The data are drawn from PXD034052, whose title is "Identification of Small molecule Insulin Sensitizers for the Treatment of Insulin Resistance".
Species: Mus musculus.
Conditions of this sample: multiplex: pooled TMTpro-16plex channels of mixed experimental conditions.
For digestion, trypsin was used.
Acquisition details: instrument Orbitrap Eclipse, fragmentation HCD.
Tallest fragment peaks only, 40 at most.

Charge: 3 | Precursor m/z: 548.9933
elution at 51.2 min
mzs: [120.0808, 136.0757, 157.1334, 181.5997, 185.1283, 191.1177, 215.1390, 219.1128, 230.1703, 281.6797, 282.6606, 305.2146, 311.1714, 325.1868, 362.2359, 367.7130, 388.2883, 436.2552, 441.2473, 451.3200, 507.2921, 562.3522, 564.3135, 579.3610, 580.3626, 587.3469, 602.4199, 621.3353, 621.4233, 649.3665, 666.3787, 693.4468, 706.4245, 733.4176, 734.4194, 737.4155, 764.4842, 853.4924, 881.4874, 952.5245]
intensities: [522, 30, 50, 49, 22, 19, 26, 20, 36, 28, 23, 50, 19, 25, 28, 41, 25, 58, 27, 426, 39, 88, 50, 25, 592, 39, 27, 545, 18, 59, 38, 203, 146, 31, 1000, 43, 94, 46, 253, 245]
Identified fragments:
| m/z | ion |
|---|---|
| 451.32 | y1 +K(tmtpro) |
| 580.36 | y2 +E |
| 693.45 | y3 +I |
| 764.48 | y4 +A |
| 436.26 | b1 +(tmtpro)-M |
| 507.29 | b2 +A |
| 564.31 | b3 +G |
| 621.34 | b4 +G |
| 734.42 | b5 +L |
| 881.49 | b6 +F |
| 952.52 | b7 +A |
| 562.35 | y2-H2O |
| 281.68 | y2-H2O²⁺ |
| 706.42 | a5 |
| 853.49 | a6 |
| 157.13 | internal AI-CO |
| 185.13 | internal AI |
| 191.12 | internal FA-CO |
| 219.11 | internal FA |
| 120.08 | immonium F |
| 305.21 | cleaved tag |
Ranking: {"(tmtpro)-MAGGLFAIEK(tmtpro)": "99%"}
Modified residues: a TMTpro tag on the N-terminus and a TMTpro tag on K10
Theoretical neutral mass: 1643.9566 Da
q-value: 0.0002
Protein match: N-acetylgalactosaminyltransferase 7 (Galnt7, Q80VA0)
Position in protein: 387-396
Observed mass: 1643.958 Da
Order not fixed by the main ion series: none